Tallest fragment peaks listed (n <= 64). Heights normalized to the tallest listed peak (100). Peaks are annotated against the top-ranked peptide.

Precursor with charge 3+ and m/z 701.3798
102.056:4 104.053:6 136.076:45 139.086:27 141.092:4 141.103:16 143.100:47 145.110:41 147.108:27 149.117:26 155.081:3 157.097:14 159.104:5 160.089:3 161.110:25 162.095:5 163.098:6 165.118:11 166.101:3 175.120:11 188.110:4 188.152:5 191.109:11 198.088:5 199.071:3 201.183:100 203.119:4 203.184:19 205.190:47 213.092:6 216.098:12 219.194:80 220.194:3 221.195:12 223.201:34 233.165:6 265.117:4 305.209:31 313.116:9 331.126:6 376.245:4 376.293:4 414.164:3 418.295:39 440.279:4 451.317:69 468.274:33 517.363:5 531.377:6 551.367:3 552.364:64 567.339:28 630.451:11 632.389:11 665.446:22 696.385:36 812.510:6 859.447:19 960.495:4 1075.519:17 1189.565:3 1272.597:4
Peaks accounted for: 102.056 -> imm E, 136.076 -> imm Y, 305.209 -> intact tag, 331.126 -> int(TDN), 440.279 -> a1, 451.317 -> y1, 468.274 -> b1, 552.364 -> y2, 567.339 -> b2, 665.446 -> y3, 696.385 -> b3, 812.510 -> y4, 859.447 -> b4, 960.495 -> b5, 1075.519 -> b6, 1189.565 -> b7, 1272.597 -> b8-18
Putative peptide: (itraq8)-YVEYTDNTFLTK(itraq8)
Match confidence: very strong
Elemental formula: C83[13C]14H148N20[15N]2O29; Theoretical neutral mass: 2101.1193 Da; Error: -0.8 ppm; Matched intensity: 35%; Bonds covered: 11 of 11; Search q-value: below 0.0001; Species: Acanthochromis polyacanthus; Observed mass: 2101.118 Da; Residues whose order the peaks leave open: none

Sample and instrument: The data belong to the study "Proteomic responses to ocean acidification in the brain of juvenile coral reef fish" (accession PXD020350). The analysed material came from Acanthochromis polyacanthus. The sample: material: whole brain; time: juvenile, 5 weeks old; extract: protein, tryptic peptides, SCX fractionated; mixed channels: control and elevated CO2 (short-term, long-term, inter-generational) for sensitive and tolerant parental phenotypes. Digestion enzyme: trypsin. What were the spectra measured on? Q Exactive HF.